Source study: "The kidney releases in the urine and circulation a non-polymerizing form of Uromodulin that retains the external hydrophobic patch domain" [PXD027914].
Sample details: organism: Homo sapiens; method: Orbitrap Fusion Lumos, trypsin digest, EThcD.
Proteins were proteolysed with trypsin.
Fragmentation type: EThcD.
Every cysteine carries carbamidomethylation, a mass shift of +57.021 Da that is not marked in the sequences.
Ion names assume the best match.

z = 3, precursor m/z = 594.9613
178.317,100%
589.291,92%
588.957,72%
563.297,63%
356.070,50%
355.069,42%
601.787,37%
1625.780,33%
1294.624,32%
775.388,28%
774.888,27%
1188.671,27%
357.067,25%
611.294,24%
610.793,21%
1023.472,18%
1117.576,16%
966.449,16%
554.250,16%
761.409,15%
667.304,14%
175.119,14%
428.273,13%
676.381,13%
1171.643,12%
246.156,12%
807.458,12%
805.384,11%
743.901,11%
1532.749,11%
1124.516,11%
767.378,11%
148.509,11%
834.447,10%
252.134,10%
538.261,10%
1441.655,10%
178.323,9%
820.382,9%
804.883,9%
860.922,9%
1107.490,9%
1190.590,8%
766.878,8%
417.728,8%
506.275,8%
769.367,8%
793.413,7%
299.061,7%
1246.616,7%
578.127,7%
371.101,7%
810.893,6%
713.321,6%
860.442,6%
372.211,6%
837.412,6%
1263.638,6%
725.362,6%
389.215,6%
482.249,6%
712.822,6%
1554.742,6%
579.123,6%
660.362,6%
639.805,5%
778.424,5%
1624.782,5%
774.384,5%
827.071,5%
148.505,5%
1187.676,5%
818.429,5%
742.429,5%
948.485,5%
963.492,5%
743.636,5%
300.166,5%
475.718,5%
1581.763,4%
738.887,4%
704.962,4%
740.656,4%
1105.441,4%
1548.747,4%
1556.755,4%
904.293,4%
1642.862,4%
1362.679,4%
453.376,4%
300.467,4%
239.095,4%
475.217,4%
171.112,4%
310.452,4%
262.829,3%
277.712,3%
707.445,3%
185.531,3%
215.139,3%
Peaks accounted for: parent-H2O+++ M+1 (589.291) | parent-H2O+++ (588.957) | y5 (563.297) | c16 (1625.780) | c13 (1294.624) | y15++ M+1 (775.388) | y15++ (774.888) | c10 (1023.472) | z11 (1117.576) | c9 (966.449) | z7 (761.409) | c6 (667.304) | y1 (175.119) | y6 (676.381) | y2 (246.156) | z15 (1532.749) | c11 (1124.516) | z15++ M+1 (767.378) | y8 (834.447) | c2 (252.134) | c5 (538.261) | c14 (1441.655) | b8 (820.382) | b11 (1107.490) | z15++ (766.878) | y8++ (417.728) | y4 (506.275) | z12 (1246.616) | c8 (837.412) | y7++ (389.215) | y9++ (482.249) | c15 (1554.742) | z6 (660.362) | c16-H (1624.782) | z8 (818.429) | z9+H (948.485) | y9 (963.492) | internal-AV (171.112) | internal-TL (215.139)
Assignment: FSSAQEAVEGTLGM[Oxidation]LAR, 99%
Modified residues: oxidation on M14
Elemental formula: C75H123N21O27S
Share of listed intensity explained: 49%
Cleavages seen: 12 of 16
Neutral mass: 1781.862 Da
Order taken from the database: F1-S2, S3-Q5, A7-V8